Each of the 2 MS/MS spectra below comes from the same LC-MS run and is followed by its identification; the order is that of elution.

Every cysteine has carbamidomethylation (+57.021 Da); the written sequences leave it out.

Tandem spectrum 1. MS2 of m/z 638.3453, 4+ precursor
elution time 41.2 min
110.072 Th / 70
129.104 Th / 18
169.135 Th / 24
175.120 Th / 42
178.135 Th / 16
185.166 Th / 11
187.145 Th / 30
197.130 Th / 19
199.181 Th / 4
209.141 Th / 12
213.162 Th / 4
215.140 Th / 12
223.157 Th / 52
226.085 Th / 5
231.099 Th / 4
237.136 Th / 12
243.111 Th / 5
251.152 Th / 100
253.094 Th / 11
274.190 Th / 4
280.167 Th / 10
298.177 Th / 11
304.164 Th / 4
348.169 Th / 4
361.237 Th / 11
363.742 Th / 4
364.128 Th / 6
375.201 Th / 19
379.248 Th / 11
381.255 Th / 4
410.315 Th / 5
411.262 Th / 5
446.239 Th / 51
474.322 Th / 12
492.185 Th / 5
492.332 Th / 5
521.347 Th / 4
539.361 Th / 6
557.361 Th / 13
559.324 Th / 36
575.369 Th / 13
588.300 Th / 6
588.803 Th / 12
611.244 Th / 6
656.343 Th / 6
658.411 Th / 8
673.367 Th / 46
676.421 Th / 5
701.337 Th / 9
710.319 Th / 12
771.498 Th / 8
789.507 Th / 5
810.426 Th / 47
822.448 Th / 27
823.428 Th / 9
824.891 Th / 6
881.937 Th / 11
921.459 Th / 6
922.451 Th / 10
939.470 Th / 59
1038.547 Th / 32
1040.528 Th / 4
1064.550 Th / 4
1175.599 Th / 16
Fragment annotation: y1 at 175.120, y2 at 304.164, y3 at 375.201, y4 at 446.239, y5 at 559.324, y5^2 at 280.167, y6 at 673.367, y7 at 810.426, y8 at 939.470, y9 at 1038.547, y10 at 1175.599, y10^2 at 588.300, y14^2 at 824.891, b2 at 251.152, b3 at 379.248, b5 at 575.369, b6 at 676.421, b7 at 789.507, y6-17 at 656.343, y8-18 at 921.459, y8-17 at 922.451, y12-17^2 at 701.337, b3-18 at 361.237, b5-18 at 557.361, b6-18 at 658.411, b7-18 at 771.498, a2 at 223.157, internal PV-28 at 169.135, internal TL-28 at 187.145, internal PV at 197.130, internal HV-28 at 209.141, internal TL at 215.140, internal TE at 231.099, internal HV at 237.136, internal DH at 253.094, internal PVT at 298.177, internal PVTL at 411.262, Imm-H at 110.072
Call: HLKPVTLLTEQDHVEHNLAAER (high)

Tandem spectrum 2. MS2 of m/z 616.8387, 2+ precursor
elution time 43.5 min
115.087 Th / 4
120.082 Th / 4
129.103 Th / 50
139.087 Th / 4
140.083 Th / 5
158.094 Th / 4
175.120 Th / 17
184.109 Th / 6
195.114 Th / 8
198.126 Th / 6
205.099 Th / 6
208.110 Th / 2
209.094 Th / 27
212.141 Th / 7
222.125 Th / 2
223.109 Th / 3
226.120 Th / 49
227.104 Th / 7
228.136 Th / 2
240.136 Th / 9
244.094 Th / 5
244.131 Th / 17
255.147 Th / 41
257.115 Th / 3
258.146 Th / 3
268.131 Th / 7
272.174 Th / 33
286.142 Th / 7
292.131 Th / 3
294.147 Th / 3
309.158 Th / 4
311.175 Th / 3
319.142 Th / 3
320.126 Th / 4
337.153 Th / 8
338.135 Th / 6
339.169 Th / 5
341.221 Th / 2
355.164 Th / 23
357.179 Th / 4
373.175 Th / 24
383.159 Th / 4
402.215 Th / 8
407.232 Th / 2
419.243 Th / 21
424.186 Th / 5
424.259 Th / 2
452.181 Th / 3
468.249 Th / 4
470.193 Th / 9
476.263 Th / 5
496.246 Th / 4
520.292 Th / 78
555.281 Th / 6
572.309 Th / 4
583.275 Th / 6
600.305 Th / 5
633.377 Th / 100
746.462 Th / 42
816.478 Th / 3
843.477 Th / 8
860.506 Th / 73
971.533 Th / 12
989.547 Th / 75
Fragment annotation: y1 at 175.120, y2 at 272.174, y3 at 419.243, y4 at 520.292, y5 at 633.377, y6 at 746.462, y7 at 860.506, y8 at 989.547, b2 at 244.131, b3 at 373.175, b5 at 600.305, y1-17 at 158.094, y2-17 at 255.147, y3-17 at 402.215, y7-17 at 843.477, y8-18 at 971.533, b2-18 at 226.120, b2-17 at 227.104, b3-18 at 355.164, b4-17 at 470.193, b5-17 at 583.275, a5 at 572.309, internal NL at 228.136, internal KE-18 at 240.136, internal EN at 244.094, internal KE at 258.146, internal ENL-18 at 339.169, internal NLI at 341.221, internal ENL at 357.179, Imm-F at 120.082
Call: DKENLITFPR (high)

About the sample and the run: The sample was taken from Homo sapiens. Fragmentation | HCD.